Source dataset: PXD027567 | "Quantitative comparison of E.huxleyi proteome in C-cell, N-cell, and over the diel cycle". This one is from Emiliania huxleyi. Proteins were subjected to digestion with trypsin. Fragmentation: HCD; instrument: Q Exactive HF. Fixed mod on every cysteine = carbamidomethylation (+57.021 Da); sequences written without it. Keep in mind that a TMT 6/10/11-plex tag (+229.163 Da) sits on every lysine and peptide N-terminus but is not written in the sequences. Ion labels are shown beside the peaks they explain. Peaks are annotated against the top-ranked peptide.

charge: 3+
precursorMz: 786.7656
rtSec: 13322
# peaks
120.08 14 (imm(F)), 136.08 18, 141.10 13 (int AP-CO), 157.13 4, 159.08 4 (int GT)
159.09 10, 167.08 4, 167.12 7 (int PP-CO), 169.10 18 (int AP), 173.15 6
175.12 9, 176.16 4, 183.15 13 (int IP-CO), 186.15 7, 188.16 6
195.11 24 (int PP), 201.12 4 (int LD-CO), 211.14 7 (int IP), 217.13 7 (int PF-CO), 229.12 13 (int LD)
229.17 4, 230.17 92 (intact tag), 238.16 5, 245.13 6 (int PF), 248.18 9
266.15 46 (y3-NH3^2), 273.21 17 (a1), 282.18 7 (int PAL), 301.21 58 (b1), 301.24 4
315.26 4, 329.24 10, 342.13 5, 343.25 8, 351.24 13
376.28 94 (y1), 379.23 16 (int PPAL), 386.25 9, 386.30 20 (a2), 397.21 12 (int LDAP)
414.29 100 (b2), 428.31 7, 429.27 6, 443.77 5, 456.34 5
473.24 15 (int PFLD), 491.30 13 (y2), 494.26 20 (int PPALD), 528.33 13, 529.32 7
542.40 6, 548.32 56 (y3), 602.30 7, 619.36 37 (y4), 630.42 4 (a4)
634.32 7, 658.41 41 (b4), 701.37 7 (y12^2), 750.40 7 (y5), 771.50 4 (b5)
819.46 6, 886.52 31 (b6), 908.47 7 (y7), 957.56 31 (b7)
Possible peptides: {"AIPFLDAPPALDGTMAGDK": "99%"}
Modified residues: only the fixed ones
Formula: C101[13C]8H174N22[15N]2O31S
Precursor mass error: +1.8 ppm
Observed mass: 2357.275 Da
Residues whose order the peaks leave open: P3-F4, P8-D12, G13-T14